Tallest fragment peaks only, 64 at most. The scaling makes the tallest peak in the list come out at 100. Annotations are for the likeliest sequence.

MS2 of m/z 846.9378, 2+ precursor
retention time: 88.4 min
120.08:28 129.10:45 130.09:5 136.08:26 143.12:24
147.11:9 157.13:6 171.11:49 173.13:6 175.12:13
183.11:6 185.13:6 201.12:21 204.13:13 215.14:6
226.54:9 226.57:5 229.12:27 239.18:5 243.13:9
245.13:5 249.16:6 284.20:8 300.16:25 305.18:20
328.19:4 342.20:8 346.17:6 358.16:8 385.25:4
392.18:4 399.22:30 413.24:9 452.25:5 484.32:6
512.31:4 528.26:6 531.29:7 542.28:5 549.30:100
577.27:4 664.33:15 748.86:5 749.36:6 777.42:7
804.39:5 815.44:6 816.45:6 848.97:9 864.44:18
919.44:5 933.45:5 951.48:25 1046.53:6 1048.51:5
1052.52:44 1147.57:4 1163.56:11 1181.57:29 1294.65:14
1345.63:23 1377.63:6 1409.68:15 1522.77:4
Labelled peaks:
147.11,y1
204.13,y2
305.18,y3
452.25,y4
549.30,y5
664.33,y6
777.42,y7
864.44,y8
951.48,y9
1052.52,y10
1181.57,y11
1294.65,y12
1409.68,y13
1522.77,y14
171.11,b2
284.20,b3
399.22,b4
512.31,b5
129.10,y1-H2O
130.09,y1-NH3
531.29,y5-H2O
1163.56,y11-H2O
143.12,a2
157.13,int AL-CO
173.13,int SL-CO
183.11,int SL-H2O
185.13,int AL
201.12,int SL
215.14,int LE-CO
229.12,int LD
243.13,int LE
245.13,int PF
300.16,int ALD
342.20,int LDL
346.17,int PFT
358.16,int DLE
413.24,int ALDL
120.08,Imm-F
Best match: VALDLETSSLDPFTGK (very high, 99%)
Modified residues: none | Elemental formula: C75H121N17O27 | Error: -0.4 ppm | Cleavages seen: 14 of 15 | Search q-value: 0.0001 | Organism: Fervidobacterium pennivorans | Measured neutral mass: 1691.861 Da

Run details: The biological material was derived from Fervidobacterium pennivorans DSM 9078. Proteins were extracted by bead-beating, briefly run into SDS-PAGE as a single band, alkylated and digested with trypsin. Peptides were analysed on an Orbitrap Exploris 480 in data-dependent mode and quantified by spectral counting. Experimental condition: strain: DSM 9078; genome: CP003260. The protease here was trypsin. Mass spectrometer used: Orbitrap Exploris 480.